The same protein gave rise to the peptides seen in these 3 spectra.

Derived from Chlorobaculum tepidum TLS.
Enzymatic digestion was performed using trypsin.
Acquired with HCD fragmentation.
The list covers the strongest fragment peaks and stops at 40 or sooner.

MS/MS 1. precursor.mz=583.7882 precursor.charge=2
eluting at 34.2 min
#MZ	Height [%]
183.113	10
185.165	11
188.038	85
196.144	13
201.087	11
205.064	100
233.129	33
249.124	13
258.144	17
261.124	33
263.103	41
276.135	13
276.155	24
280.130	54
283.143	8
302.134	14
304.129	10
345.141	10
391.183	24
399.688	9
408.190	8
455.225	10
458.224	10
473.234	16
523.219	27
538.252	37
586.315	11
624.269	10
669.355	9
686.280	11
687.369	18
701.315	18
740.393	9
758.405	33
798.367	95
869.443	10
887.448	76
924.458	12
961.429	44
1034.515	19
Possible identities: {"KTGADITAEFN": "secure, 99%"}
Fragment annotation: y2-NH3 = 263.103; y2 = 280.130; internal-TAE = 302.134; internal-TGAD = 345.141; b5-H2O = 455.225; b5 = 473.234; b6 = 586.315; b7-H2O = 669.355; b7 = 687.369; b8-H2O = 740.393; b8 = 758.405; b9-H2O = 869.443; b9 = 887.448; b10 = 1034.515
Likely interfering peptide: GM(ox)YPYFDEK/2 at m/z 583.25, with b2 = 205.064; y2 = 276.155; y3 = 391.183; y4 = 538.252; y5 = 701.315; y6 = 798.367; y7 = 961.429

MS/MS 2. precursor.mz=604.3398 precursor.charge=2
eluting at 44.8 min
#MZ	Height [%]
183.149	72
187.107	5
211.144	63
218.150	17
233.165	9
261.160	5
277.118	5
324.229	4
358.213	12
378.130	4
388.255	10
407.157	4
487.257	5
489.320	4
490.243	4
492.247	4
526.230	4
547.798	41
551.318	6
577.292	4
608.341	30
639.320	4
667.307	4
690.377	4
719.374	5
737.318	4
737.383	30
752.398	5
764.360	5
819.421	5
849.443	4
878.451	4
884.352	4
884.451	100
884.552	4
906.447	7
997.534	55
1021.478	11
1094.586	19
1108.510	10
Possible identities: {"LPLFEGYGIAK": "secure, 99%"}
Fragment annotation: a2 = 183.149; b2 = 211.144; y2 = 218.150; internal-LF-CO = 233.165; internal-LF = 261.160; internal-FE = 277.118; b3 = 324.229; internal-PLF = 358.213; y4 = 388.255; internal-EGYG = 407.157; internal-PLFE = 487.257; y10++ = 547.798; y5 = 551.318; y6 = 608.341; y7-H2O = 719.374; y7 = 737.383; y8 = 884.451; y9 = 997.534; y10 = 1094.586

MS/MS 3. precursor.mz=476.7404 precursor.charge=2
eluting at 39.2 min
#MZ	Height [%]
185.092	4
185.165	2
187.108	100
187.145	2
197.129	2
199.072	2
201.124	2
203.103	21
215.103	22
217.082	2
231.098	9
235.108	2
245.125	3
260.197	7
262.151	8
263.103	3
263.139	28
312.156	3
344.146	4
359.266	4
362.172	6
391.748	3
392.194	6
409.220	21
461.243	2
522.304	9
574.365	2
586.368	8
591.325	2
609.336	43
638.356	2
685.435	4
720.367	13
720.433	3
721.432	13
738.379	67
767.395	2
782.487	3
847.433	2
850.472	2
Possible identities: {"DVESIFSR": "secure, 99%"}
Fragment annotation: a2 = 187.108; internal-ES-H2O = 199.072; internal-SI = 201.124; b2 = 215.103; internal-ES = 217.082; internal-FS = 235.108; y2-NH3 = 245.125; y2 = 262.151; b3 = 344.146; y3-NH3 = 392.194; y3 = 409.220; y4 = 522.304; y5-H2O = 591.325; y5 = 609.336; y6-H2O = 720.367; y6 = 738.379

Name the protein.
Ribonuclease G (cafA, Q8KAA6).

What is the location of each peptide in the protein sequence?
LPLFEGYGIAK (322-332), DVESIFSR (333-340), KTGADITAEFN (550-560).

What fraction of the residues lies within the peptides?
The protein has 560 residues and they cover 30 of them (5%).